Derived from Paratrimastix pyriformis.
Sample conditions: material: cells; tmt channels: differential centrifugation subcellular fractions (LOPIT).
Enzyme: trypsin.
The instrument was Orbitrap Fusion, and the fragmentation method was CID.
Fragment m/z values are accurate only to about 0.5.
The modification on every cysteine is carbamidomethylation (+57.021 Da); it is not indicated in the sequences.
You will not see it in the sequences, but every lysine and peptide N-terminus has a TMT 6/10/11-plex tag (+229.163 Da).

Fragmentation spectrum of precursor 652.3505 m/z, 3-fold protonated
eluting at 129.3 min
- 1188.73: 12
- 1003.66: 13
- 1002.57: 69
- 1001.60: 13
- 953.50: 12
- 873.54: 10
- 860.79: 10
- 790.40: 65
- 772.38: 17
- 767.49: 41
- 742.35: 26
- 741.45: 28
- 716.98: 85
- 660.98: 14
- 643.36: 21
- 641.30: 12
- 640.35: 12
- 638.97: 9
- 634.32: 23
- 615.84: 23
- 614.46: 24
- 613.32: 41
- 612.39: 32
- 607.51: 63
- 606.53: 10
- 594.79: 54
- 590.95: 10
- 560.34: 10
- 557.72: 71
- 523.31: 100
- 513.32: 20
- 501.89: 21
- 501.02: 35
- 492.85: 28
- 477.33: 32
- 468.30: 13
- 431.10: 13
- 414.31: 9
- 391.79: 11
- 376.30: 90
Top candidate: AIVVCTEWDEFK
ID confidence: 99%
Mass error: +1.1 ppm
Matched intensity: 61%
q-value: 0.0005
Source protein: UDP-glucose 6-dehydrogenase (PAPYR_8989, A0ABQ8U9G9)
Position in protein: 418-429
Measured neutral mass: 1954.030 Da
Specificity: one end was not made by the enzyme
Order not fixed by the main ion series: A1-I2, D9-E10
Peak assignments:
376.30 → y1
414.31 → b2
477.33 → y5²⁺
492.85 → b7-H2O²⁺
513.32 → b3
523.31 → y2
594.79 → b8²⁺
612.39 → b4
634.32 → y3-H2O
643.36 → b9-H2O²⁺
716.98 → b10²⁺
767.49 → y4
772.38 → b5
790.40 → b11²⁺
873.54 → b6
953.50 → y5
1002.57 → b7
1003.66 → b7+i
1188.73 → b8